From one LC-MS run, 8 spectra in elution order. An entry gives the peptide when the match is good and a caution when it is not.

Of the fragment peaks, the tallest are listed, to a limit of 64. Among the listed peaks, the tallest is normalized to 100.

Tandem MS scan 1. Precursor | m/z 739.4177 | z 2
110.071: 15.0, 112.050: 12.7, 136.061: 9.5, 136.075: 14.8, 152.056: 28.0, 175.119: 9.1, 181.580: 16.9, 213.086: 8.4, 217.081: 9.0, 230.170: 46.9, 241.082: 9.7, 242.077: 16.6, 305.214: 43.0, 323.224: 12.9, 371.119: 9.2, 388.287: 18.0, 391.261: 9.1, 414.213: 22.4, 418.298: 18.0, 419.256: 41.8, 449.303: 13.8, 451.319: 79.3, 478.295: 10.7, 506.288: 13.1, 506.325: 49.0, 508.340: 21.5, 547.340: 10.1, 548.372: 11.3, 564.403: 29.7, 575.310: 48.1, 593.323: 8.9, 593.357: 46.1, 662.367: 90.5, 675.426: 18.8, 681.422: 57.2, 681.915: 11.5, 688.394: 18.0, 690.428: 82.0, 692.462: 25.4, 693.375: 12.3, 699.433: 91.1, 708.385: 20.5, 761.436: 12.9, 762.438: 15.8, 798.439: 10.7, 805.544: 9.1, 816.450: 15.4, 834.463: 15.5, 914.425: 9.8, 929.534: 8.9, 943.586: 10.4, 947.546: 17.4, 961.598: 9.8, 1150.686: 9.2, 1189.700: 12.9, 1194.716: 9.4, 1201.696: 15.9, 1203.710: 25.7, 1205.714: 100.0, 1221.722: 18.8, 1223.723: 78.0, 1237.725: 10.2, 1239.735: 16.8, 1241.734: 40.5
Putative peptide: (tmtpro)-NSS(ph)IQLK(tmtpro) (0.98)
Chemical formula: C49[13C]14H111N12[15N]4O21P
Precursor error: +0.7 ppm
Bond coverage: 6 of 6
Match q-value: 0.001
Matched peaks: 305.214: tag ion, 391.261: a1, 419.256: b1, 451.319: y1, 478.295: a2, 506.288: b2, 564.403: y2, 575.310: b3-H3PO4, 688.394: b4-H3PO4, 690.428: prec-H3PO4++, 692.462: y3, 805.544: y4, 816.450: b5-H3PO4, 914.425: b5, 929.534: b6-H3PO4, 961.598: y6-H3PO4

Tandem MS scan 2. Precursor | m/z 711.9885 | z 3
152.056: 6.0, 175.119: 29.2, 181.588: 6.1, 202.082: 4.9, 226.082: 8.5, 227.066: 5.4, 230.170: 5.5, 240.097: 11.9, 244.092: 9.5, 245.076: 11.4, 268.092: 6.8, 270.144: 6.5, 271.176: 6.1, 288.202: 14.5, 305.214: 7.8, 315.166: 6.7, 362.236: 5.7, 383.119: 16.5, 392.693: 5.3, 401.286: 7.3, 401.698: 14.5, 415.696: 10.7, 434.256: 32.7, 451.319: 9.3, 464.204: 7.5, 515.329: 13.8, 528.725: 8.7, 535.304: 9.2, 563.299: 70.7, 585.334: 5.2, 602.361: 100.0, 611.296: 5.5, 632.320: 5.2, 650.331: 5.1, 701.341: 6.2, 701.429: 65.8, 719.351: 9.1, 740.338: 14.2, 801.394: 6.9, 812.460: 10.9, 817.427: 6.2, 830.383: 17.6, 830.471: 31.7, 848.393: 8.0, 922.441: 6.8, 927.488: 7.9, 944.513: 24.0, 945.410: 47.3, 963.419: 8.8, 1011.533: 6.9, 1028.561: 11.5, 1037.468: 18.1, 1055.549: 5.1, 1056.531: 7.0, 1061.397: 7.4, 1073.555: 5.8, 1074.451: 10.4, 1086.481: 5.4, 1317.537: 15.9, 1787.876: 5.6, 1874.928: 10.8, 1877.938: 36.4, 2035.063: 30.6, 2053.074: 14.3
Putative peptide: (tmtpro)-EESS(ph)EDENEVSNILR (0.95)
Chemical formula: C77[13C]7H138N21[15N]2O39P
Precursor error: +0.1 ppm
Bond coverage: 12 of 14
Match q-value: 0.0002
Matched peaks: 175.119: y1, 202.082: int SN, 226.082: int EN-H2O, 227.066: int ED-H2O, 244.092: int EN, 245.076: int ED, 271.176: y2-NH3, 288.202: y2, 305.214: tag ion, 315.166: int SNI, 401.286: y3, 434.256: b1, 515.329: y4, 535.304: a2, 563.299: b2, 585.334: y5-NH3, 602.361: y5, 632.320: b3-H2O, 650.331: b3, 701.429: y6, 719.351: b4-H3PO4, 812.460: y7-H2O, 830.471: y7, 848.393: b5-H3PO4, 927.488: y8-NH3, 944.513: y8, 963.419: b6-H3PO4, 1055.549: y9-H2O, 1056.531: y9-NH3, 1061.397: b6, 1073.555: y9

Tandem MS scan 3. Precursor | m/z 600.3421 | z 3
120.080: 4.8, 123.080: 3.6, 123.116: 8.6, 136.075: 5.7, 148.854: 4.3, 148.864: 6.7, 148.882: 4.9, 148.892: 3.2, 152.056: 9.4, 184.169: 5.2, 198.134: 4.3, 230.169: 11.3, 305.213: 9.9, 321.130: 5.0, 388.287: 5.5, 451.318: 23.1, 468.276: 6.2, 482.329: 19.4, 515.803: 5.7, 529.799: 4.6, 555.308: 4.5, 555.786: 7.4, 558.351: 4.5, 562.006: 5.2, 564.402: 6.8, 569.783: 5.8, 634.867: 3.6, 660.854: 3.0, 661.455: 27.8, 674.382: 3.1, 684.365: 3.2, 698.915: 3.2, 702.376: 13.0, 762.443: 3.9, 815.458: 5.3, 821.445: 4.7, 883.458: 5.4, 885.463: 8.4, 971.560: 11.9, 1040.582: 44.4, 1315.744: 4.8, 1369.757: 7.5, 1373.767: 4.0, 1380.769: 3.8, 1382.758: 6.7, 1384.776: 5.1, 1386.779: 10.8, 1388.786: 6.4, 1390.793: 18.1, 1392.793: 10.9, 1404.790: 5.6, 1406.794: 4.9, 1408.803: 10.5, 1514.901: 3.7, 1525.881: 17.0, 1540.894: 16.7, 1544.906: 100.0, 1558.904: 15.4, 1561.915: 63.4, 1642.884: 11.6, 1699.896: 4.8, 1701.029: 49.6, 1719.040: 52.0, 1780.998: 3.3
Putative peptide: (tmtpro)-YSFIRS(ph)PLK(tmtpro) (0.99)
Chemical formula: C69[13C]14H134N15[15N]4O22P
Precursor error: +0.3 ppm
Bond coverage: 8 of 8
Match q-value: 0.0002
Matched peaks: 120.080: immonium F, 136.075: immonium Y, 305.213: tag ion, 451.318: y1, 468.276: b1, 555.308: b2, 564.402: y2, 569.783: b6++, 661.455: y3, 674.382: a3, 684.365: b3-H2O, 702.376: b3, 815.458: b4, 971.560: b5, 1040.582: b6-H3PO4

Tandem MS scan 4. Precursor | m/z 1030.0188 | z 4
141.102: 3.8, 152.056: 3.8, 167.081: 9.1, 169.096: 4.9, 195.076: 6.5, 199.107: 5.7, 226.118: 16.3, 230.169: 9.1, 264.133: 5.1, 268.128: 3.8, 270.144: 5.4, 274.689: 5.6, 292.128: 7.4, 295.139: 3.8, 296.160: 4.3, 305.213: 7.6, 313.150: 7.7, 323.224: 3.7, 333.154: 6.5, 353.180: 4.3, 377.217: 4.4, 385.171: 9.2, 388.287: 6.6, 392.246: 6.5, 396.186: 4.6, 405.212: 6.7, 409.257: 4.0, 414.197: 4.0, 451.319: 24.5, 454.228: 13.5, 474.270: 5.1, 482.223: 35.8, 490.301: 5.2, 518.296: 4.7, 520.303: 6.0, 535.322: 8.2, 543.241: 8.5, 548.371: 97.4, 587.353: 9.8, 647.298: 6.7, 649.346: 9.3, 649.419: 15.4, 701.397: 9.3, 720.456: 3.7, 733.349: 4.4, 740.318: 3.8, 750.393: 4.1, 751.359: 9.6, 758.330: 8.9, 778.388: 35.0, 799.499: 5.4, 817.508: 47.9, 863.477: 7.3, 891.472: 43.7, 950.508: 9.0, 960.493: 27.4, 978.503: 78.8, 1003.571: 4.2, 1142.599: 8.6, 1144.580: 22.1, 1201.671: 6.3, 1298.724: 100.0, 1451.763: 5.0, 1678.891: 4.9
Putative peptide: (tmtpro)-SQEELSPS(ph)PPLLNPSTPQSTESQPPTGEPATPK(tmtpro) (0.95)
Chemical formula: C163[13C]14H285N40[15N]4O65P
Precursor error: +0.6 ppm
Bond coverage: 14 of 32
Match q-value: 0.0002
Matched peaks: 141.102: int PA-CO, 169.096: int PA, 199.107: int TP, 226.118: int PQ, 270.144: int PAT, 274.689: y2++, 295.139: int PQS-H2O, 296.160: int PPT, 305.213: tag ion, 313.150: int PQS, 353.180: int PPTG, 385.171: int PTGE, 392.246: b1, 409.257: y5++, 414.197: int STPQ, 451.319: y1, 482.223: int PPTGE, 520.303: b2, 535.322: int PPLLN, 543.241: int PQSTE, 548.371: y2, 649.346: b3, 649.419: y3, 720.456: y4, 750.393: a4, 778.388: b4, 799.499: y5-H2O, 817.508: y5, 863.477: a5, 891.472: b5, 950.508: a6, 960.493: b6-H2O, 978.503: b6, 1003.571: y7, 1144.580: b8-H3PO4, 1201.671: y9, 1298.724: y10, 1451.763: b11-H3PO4, 1678.891: b13-H3PO4

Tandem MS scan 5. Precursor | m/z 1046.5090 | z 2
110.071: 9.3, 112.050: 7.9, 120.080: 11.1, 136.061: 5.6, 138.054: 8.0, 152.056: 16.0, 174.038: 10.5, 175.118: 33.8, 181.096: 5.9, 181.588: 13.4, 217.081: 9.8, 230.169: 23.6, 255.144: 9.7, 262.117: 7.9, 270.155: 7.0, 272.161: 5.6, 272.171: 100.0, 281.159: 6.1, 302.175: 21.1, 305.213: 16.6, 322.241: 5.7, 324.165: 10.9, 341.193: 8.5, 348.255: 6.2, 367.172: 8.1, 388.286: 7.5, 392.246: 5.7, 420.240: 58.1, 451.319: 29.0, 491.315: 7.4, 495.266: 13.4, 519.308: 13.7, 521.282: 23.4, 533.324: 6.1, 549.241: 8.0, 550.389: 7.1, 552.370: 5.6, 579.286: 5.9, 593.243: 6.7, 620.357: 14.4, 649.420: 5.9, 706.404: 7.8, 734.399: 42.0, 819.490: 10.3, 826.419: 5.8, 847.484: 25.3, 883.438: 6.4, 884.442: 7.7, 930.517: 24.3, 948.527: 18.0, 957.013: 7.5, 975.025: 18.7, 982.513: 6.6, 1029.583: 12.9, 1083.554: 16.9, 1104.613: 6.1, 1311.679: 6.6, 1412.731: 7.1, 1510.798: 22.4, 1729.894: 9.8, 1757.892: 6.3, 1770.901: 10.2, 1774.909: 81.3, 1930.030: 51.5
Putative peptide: (tmtpro)-DVTNLTVGGFTPM(ox)S(ph)PR (0.95)
Chemical formula: C81[13C]7H144N21[15N]2O31PS
Precursor error: +0.1 ppm
Bond coverage: 9 of 15
Matched peaks: 120.080: immonium F, 175.118: y1, 255.144: y2-NH3, 262.117: int GGF, 272.171: y2, 305.213: tag ion, 341.193: y3-H3PO4, 392.246: a1, 420.240: b1, 491.315: a2, 519.308: b2, 620.357: b3, 706.404: a4, 734.399: b4, 819.490: a5, 847.484: b5, 930.517: b6-H2O, 948.527: b6, 1029.583: b7-H2O, 1104.613: b8

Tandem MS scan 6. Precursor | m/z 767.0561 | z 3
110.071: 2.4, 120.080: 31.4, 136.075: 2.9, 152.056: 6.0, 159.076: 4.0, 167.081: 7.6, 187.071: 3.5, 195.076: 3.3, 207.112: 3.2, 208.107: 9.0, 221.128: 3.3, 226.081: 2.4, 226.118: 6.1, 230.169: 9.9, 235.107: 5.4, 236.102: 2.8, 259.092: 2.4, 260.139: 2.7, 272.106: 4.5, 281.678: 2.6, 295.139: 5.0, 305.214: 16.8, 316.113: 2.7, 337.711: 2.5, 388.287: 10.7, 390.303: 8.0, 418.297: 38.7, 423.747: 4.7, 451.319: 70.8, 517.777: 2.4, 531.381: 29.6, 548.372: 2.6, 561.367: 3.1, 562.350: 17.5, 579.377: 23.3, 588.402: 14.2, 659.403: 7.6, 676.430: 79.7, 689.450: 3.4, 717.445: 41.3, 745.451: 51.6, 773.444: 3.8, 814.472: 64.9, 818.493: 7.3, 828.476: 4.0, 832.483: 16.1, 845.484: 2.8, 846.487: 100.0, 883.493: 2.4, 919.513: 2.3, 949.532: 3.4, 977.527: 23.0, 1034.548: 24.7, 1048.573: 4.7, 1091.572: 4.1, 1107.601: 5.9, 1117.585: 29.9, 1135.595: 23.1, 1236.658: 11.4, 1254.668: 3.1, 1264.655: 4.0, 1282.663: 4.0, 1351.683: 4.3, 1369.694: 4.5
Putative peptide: (tmtpro)-ILGEEMGTFSSS(ph)PQK(tmtpro) (0.95)
Chemical formula: C85[13C]14H162N19[15N]4O34PS
Precursor error: +0.0 ppm
Bond coverage: 13 of 14
Matched peaks: 120.080: immonium F, 159.076: int GT, 187.071: int GE, 207.112: int FS-CO, 226.118: int PQ, 235.107: int FS, 259.092: int EE, 281.678: y2-NH3++, 305.214: tag ion, 316.113: int GEE, 390.303: a1, 418.297: b1, 451.319: y1, 531.381: b2, 561.367: y2-H2O, 562.350: y2-NH3, 579.377: y2, 588.402: b3, 659.403: y3-NH3, 676.430: y3, 689.450: a4, 717.445: b4, 745.451: y4-H3PO4, 818.493: a5, 828.476: b5-H2O, 832.483: y5-H3PO4, 846.487: b5, 919.513: y6-H3PO4, 949.532: a6, 977.527: b6, 1034.548: b7, 1107.601: a8, 1117.585: b8-H2O, 1135.595: b8, 1254.668: a9, 1264.655: b9-H2O, 1282.663: b9, 1351.683: b10-H2O, 1369.694: b10

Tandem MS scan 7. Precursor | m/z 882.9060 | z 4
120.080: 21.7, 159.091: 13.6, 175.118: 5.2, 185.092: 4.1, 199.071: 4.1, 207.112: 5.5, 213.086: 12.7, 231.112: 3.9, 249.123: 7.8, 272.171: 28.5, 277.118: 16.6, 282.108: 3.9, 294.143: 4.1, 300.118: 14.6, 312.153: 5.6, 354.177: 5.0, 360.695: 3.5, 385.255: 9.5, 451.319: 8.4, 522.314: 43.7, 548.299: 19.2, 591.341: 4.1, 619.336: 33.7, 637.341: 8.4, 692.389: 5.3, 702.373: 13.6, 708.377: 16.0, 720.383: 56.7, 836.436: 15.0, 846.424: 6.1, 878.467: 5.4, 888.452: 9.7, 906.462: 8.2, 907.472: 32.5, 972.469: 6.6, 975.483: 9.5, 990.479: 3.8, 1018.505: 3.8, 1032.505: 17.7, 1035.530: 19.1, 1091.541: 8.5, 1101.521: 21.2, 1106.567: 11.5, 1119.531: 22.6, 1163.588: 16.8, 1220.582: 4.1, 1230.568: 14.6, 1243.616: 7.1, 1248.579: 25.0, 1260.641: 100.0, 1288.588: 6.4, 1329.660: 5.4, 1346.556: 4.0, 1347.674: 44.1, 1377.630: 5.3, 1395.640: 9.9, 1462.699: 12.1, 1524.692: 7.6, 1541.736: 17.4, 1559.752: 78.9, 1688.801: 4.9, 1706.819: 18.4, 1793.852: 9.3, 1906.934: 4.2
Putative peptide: (tmtpro)-GGEATWS(ph)GSEFEISFPDSPGAQAQADHLPR (0.55); or (tmtpro)-GGEATWSGS(ph)EFEISFPDSPGAQAQADHLPR (0.45)
The site of the modification is ambiguous.
Matched peaks, assuming the first: 120.080: immonium F, 159.091: immonium W, 175.118: y1, 185.092: int SP, 213.086: int PD, 249.123: int EF-CO, 272.171: y2, 277.118: int EF, 282.108: int PDS-H2O, 300.118: int PDS, 354.177: int PGAQ, 385.255: y3, 522.314: y4, 548.299: b3, 591.341: a4, 619.336: b4, 637.341: y5, 692.389: a5, 702.373: b5-H2O, 708.377: y6, 720.383: b5, 836.436: y7, 878.467: a6, 888.452: b6-H2O, 906.462: b6, 907.472: y8, 975.483: b7-H3PO4, 1032.505: b8-H3PO4, 1035.530: y9, 1106.567: y10, 1119.531: b9-H3PO4, 1163.588: y11, 1243.616: y12-NH3, 1248.579: b10-H3PO4, 1260.641: y12, 1329.660: y13-H2O, 1346.556: b10, 1347.674: y13, 1395.640: b11-H3PO4, 1462.699: y14, 1524.692: b12-H3PO4, 1541.736: y15-H2O, 1559.752: y15, 1688.801: y16-H2O, 1706.819: y16, 1793.852: y17, 1906.934: y18

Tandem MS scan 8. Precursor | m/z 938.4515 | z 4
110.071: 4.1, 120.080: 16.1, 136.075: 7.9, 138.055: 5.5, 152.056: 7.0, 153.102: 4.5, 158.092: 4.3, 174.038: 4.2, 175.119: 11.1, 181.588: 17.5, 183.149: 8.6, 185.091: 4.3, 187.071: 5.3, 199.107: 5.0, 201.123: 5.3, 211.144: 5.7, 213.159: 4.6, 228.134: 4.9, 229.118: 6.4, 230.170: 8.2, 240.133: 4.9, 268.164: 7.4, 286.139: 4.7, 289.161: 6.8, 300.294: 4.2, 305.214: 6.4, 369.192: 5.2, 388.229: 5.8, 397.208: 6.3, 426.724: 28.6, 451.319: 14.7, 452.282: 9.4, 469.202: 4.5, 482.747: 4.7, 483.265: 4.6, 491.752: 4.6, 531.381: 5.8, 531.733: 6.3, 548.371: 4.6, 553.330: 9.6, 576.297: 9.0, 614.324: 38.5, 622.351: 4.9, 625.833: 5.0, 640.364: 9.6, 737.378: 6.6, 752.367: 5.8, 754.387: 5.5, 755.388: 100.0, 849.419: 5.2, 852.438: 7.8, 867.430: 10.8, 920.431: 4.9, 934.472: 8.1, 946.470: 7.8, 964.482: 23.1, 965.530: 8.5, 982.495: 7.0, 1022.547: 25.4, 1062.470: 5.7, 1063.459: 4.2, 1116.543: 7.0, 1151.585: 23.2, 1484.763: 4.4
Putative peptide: (tmtpro)-FTSDPIGEVLVNSGNLSSSVIST(ph)PPSS(ph)PEVNR (0.45); or (tmtpro)-FTSDPIGEVLVNSGNLSSSVIST(ph)PPS(ph)SPEVNR (0.10); or (tmtpro)-FTSDPIGEVLVNSGNLSSSVIS(ph)TPPSS(ph)PEVNR (0.10); or something else (0.35)
The site of the modification is ambiguous.
Matched peaks, assuming the first: 120.080: immonium F, 158.092: y1-NH3, 175.119: y1, 183.149: int PI-CO, 185.091: int PS, 187.071: int GE, 201.123: int LS, 211.144: int PI, 213.159: int VL, 228.134: int NL, 229.118: int EV, 268.164: int PIG, 286.139: int GEV, 289.161: y2, 305.214: tag ion, 388.229: y3, 397.208: int PIGE, 452.282: b1, 482.747: y9-H3PO4++, 531.733: y9++, 553.330: b2, 614.324: y5, 622.351: b3-H2O, 640.364: b3, 737.378: b4-H2O, 755.388: b4, 852.438: b5, 867.430: y8-H3PO4, 964.482: y9-H3PO4, 965.530: b6, 1022.547: b7, 1151.585: b8

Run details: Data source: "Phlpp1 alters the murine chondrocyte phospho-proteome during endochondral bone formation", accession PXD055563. The sample is from Mus musculus. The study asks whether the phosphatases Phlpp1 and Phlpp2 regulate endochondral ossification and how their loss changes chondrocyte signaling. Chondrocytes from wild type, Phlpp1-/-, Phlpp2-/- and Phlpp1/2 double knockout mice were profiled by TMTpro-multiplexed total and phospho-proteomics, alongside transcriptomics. Experimental condition: material: chondrocytes; extract: phosphopeptide enriched (Fe-NTA); fraction: 01. Proteolytic enzyme: trypsin. The measurements were made on Orbitrap Fusion Lumos.